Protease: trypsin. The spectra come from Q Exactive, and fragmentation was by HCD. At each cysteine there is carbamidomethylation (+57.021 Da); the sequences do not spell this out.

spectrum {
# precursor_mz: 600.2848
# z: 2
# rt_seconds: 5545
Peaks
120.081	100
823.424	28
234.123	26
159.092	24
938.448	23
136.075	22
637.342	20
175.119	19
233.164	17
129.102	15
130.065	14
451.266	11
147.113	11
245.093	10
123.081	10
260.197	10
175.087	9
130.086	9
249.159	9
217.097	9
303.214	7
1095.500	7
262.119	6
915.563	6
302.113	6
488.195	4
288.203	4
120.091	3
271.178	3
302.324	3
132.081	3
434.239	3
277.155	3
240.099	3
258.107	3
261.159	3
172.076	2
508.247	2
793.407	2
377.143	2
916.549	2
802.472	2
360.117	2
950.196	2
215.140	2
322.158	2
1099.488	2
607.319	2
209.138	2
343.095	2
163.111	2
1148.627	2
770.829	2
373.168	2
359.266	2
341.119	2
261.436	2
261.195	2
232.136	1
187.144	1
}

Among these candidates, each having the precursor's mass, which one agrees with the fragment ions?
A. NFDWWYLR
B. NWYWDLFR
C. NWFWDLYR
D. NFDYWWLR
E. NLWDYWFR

A, namely NFDWWYLR. How many b and y ions match? 8 for A, 1 for B, 2 for C, 6 for D and 1 for E.

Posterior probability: 99%
Annotated peaks:
imm F	120.081
y5	823.424
a2	234.123
imm W	159.092
y6	938.448
imm Y	136.075
y4	637.342
y1	175.119
y3	451.266
b2-NH3	245.093
int. YL-CO	249.159
b2	262.119
int. DW	302.113
int. DWW	488.195
y2	288.203
y2-NH3	271.178
y3-NH3	434.239
int. YL	277.155
b3	377.143
b3-NH3	360.117
int. WW	373.168